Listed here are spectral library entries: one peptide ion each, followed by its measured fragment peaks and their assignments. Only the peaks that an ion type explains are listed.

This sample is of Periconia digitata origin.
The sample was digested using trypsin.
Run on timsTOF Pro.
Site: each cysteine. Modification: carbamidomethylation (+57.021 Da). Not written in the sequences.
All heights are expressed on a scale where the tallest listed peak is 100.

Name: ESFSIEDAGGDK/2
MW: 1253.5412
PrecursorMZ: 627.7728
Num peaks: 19
330.166 1 int SIE
346.136 4 b3-H2O
376.180 5 y4
433.167 11 b4-H2O
447.212 5 y5
451.181 5 b4
510.730 3 y10-H2O++
546.247 8 b5-H2O
562.240 23 y6
673.278 9 y7-H2O
691.284 100 y7
804.370 45 y8
873.388 8 y9-H2O
891.399 69 y9
1038.470 37 y10
1090.429 2 b11-H2O
1108.440 2 b11
1125.503 8 y11
1254.537 15 prec
Match confidence: 0.99

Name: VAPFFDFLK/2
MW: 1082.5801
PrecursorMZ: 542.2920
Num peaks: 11
245.125 2 int PF
407.258 3 y3
410.167 3 int FFD
507.222 4 int PFFD
522.296 2 y4
523.251 1 int FDFL
669.357 29 y5
767.369 5 int PFFDFL
816.422 27 y6
913.478 100 y7
984.520 13 y8
Match confidence: 0.99

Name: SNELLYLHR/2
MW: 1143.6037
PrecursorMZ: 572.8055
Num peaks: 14
312.173 14 y2
331.118 24 b3
356.214 2 int ELL
425.262 9 y3
427.181 8 b4-NH3
444.205 9 b4
529.288 8 y8++
557.285 4 b5
588.319 68 y4
701.402 100 y5
814.487 63 y6
925.521 3 y7-H2O
943.533 40 y7
1144.599 58 prec
Match confidence: 0.99

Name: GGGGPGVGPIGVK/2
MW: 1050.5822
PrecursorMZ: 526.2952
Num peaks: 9
464.216 17 b7-H2O
482.234 13 b7
517.283 15 prec-H2O++
570.355 100 y6
669.422 13 y7
726.440 24 y8
749.393 6 b10
823.501 72 y9
880.526 8 y10
Match confidence: 0.99

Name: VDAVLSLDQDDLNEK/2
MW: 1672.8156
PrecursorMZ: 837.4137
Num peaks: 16
286.137 13 b3
357.209 17 a4
385.204 35 b4
390.199 9 y3
399.220 13 int DAVL
498.286 37 b5
567.305 13 b6-H2O
585.320 20 b6
680.395 17 b7-H2O
698.396 15 b7
861.411 38 y7
976.419 100 y8
1089.508 50 y9
1176.540 98 y10
1289.615 33 y11
1459.709 16 y13
Match confidence: 0.99

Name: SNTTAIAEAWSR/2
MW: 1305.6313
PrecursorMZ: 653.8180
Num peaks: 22
262.148 2 y2
303.124 3 b3
386.165 7 b4-H2O
448.227 6 y3
457.199 14 b5-H2O
475.214 9 b5
501.251 3 y4-H2O
502.751 2 y9++
519.265 14 y4
588.291 8 b6
601.789 3 y11-NH3++
648.305 28 y5
701.329 2 y6-H2O
719.341 100 y6
788.372 3 b8
814.414 4 y7-H2O
832.426 79 y7
885.443 2 y8-H2O
903.463 65 y8
1004.512 41 y9
1087.551 13 y10-H2O
1105.557 23 y10
Match confidence: 0.99